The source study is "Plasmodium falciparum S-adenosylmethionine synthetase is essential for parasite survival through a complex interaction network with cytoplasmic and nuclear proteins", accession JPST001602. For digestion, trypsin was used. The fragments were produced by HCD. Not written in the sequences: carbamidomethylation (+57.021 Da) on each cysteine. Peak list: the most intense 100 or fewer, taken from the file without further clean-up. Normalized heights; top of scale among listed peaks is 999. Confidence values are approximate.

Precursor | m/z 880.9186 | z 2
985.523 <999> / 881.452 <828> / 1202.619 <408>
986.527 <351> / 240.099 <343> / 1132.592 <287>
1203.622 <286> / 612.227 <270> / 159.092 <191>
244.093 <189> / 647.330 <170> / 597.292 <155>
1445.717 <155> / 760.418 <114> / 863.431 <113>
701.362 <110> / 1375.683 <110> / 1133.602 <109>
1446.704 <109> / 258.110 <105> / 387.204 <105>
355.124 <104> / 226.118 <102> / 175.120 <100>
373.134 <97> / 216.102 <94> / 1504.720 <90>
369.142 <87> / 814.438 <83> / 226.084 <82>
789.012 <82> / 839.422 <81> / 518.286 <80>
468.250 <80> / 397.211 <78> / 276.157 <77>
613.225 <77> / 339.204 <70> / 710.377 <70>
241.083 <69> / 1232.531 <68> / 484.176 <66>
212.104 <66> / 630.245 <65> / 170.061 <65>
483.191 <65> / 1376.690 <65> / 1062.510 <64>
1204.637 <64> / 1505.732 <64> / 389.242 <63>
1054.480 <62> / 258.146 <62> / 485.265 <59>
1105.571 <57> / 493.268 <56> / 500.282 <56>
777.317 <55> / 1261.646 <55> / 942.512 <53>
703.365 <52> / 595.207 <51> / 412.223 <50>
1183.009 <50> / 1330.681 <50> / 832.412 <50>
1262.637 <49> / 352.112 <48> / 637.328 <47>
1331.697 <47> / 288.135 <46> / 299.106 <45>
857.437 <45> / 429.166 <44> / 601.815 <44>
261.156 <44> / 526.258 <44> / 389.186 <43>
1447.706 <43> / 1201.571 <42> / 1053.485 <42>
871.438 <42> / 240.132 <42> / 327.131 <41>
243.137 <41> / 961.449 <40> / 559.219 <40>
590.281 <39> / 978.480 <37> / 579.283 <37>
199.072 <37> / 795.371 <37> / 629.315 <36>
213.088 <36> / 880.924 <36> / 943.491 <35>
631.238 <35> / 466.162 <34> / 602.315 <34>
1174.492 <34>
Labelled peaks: 175.120 (y1), 387.204 (y3), 500.282 (y4), 701.362 (y6), 814.438 (y7), 942.512 (y8), 1105.571 (y9), 1202.619 (y10), 601.815 (y10++), 637.328 (y11++), 1330.681 (y12), 1445.717 (y13), 559.219 (b5), 597.292 (y5-NH3), 288.135 (a2), 880.924 (prec++), 226.118 (int. GAP), 244.093 (int. N(deam)GA), 373.134 (int. EN(deam)GA), 389.186 (int. PYQ), 412.223 (int. SNLP), 159.092 (imm. W), 602.315 (y10++ iso1), 1203.622 (y10 iso1)
Candidate: WEN(deam)GAPYQLSNLPDR, 99%
PTMs: deamidation on N3
Mass error: +3.5 ppm
Explained intensity: 25%
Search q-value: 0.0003
Neutral mass: 1759.823 Da
Residues whose order the peaks leave open: W1-E2, S10-N11, P13-D14